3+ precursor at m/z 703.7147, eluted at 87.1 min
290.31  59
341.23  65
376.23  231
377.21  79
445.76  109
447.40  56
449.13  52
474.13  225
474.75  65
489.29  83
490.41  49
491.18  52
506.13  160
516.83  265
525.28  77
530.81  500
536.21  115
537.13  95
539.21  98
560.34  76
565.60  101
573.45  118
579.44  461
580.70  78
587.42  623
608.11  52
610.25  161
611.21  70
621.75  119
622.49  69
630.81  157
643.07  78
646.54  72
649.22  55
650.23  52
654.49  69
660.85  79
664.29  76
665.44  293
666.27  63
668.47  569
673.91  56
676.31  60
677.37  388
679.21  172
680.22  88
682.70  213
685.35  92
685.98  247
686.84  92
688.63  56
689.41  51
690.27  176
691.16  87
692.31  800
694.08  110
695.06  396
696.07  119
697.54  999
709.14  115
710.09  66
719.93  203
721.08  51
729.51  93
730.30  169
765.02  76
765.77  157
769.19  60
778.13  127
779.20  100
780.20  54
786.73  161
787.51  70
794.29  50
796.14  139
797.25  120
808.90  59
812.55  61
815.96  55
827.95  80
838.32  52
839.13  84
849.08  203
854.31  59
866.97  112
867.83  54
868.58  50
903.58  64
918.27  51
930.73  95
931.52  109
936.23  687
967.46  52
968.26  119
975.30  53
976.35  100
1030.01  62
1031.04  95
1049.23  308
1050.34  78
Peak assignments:
p-H2O+++	697.54
b4	692.31
y7	936.23
b9++	587.42
b8++	530.81
b3	579.44
b11++	695.06
y8	1049.23
b7++	474.13
y6	849.08
y10++	610.25
b10++	630.81
y13++	765.77
y12++	709.14
b6++	445.76
y11++	660.85
y8 isotope	1050.34
y8++	525.28
Shortlist:
1. [+229.1629]-IVHLPTGIISEC[+57.0215]QQER	99%
Elemental formula: C88[13C]4H154N25[15N]O28S | Error: -1.3 ppm | Bonds covered: 9 of 15 | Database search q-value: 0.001 | Source protein: Peptide chain release factor 1-like, mitochondrial (Mtrf1l, Q8BJU9) | Position in protein: 256-271 | Species: Mus musculus | Observed mass: 2108.122 Da

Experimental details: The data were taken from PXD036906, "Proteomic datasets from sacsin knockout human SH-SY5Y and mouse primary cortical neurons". The sample comes from Mus musculus. Digestion protease: trypsin. Peptides were fragmented with CID. The fragment scans are low resolution (about ±0.5 m/z).